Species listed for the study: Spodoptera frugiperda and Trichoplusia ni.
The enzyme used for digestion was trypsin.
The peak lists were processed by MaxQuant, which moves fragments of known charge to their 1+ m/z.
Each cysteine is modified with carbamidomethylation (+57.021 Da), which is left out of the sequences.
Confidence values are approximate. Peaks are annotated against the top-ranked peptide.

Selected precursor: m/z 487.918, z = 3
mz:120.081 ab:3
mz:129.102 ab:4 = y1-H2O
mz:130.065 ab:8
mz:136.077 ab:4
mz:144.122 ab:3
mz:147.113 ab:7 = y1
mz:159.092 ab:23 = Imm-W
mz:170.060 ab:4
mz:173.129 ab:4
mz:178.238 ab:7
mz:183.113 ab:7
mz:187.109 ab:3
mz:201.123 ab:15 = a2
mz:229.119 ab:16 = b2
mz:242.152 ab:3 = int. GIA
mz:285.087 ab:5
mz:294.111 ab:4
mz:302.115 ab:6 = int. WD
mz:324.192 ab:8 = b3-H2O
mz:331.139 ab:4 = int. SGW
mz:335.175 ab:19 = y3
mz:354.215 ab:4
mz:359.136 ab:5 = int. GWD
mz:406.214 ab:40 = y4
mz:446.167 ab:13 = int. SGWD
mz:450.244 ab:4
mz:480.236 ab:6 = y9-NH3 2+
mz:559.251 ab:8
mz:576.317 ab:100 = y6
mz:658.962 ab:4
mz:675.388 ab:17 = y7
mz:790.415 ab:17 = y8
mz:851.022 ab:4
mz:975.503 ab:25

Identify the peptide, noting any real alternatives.
* EVISGWDVGIAGMK [99%]

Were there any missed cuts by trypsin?
None present.

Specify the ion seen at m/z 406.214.
The identity of the m/z 406.214 peak is y4: the last 4 residues (AGMK), charge 1+.

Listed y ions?
y1, y3, y4, y6, y7 and y8.